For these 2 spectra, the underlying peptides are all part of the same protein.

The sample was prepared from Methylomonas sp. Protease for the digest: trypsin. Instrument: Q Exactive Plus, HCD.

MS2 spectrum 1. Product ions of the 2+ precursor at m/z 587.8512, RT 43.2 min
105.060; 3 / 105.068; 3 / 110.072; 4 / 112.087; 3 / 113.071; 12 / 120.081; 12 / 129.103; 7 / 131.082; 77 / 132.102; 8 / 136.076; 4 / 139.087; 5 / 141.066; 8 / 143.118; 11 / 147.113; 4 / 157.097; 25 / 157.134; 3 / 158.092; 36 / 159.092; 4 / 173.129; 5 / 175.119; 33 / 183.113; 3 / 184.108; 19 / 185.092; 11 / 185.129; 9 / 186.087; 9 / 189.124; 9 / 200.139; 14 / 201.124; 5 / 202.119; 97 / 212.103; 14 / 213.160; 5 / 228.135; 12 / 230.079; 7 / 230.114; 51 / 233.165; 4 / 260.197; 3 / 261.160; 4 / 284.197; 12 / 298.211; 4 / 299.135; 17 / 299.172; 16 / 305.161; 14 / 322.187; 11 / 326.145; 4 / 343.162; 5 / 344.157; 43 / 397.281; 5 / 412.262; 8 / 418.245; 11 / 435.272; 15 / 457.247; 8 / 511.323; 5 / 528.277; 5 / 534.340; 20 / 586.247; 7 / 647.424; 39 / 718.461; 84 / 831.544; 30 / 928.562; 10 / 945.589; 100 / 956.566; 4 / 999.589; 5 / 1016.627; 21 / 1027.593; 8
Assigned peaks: 175.119 y1 +R; 322.187 y2 +F; 435.272 y3 +L; 534.340 y4 +V; 647.424 y5 +L; 718.461 y6 +A; 831.544 y7 +I; 945.589 y8 +N; 1016.627 y9 +A; 230.114 b2 +[Carbamidomethyl]-TA; 344.157 b3 +N; 528.277 b5 +IA; 158.092 y1-NH3; 305.161 y2-NH3; 418.245 y3-NH3; 928.562 y8-NH3; 212.103 b2-H2O; 326.145 b3-H2O; 131.082 a1; 202.119 a2; 157.134 int. IA-CO; 185.129 int. IA; 186.087 int. AN; 200.139 int. NI-CO; 213.160 int. LV; 228.135 int. NI; 233.165 int. LF-CO; 261.160 int. LF; 284.197 int. ALV; 298.211 int. IAL; 299.172 int. ANI; 397.281 int. IALV; 112.087 Imm-R-NH3; 120.081 Imm-F
Candidate: [Carbamidomethyl]-TANIALVLFR [highly likely, 85%]

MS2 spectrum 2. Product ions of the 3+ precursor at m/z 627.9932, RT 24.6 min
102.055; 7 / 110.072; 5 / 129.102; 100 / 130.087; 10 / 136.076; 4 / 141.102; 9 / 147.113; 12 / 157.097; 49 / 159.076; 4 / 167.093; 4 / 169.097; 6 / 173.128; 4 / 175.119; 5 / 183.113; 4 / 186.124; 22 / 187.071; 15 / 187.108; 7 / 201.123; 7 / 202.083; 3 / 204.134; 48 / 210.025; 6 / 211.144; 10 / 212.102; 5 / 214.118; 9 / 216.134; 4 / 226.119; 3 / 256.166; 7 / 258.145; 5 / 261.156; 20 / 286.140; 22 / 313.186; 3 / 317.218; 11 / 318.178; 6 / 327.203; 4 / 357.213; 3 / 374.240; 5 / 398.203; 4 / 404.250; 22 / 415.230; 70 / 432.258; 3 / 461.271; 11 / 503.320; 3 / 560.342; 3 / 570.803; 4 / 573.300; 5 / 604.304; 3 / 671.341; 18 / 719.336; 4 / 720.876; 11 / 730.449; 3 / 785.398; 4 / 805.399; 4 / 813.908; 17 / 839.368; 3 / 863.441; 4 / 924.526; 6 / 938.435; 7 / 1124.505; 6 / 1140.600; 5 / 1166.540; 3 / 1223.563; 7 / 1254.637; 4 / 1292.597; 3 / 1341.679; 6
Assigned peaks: 147.113 y1 +K; 204.134 y2 +G; 317.218 y3 +L; 404.250 y4 +S; 503.320 y5 +V; 730.449 y7 +NL; 924.526 y8 +H[Carbamidomethyl]; 1140.600 y10 +SE; 570.803 y10 2+; 1254.637 y11 +N; 1341.679 y12 +S; 671.341 y12 2+; 720.876 y13 2+ +V; 785.398 y14 2+ +E; 813.908 y15 2+ +G; 863.441 y16 2+ +V; 157.097 b2 +GV; 256.166 b3 +V; 313.186 b4 +G; 130.087 y1-NH3; 186.124 y2-H2O; 187.108 y2-NH3; 357.213 y7-NH3 2+; 805.399 y15-NH3 2+; 129.102 a2; 159.076 int. GE-CO; 173.128 int. SL-CO; 183.113 int. SL-H2O; 187.071 int. GE; 201.123 int. SL; 202.083 int. SN; 258.145 int. SLG; 286.140 int. VGE; 327.203 int. NLV; 102.055 Imm-E; 110.072 Imm-H
Candidate: GVVGEVSNSEH[Carbamidomethyl]NLVSLGK [highly likely, 90%]

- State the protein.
  Large ribosomal subunit protein uL2 (rplB, A0A291INL5, Methylomonas koyamae).

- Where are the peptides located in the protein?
  TANIALVLFR (88-97), GVVGEVSNSEHNLVSLGK (190-207).

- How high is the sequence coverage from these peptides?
  The protein has 275 residues and they cover 28 of them (10%).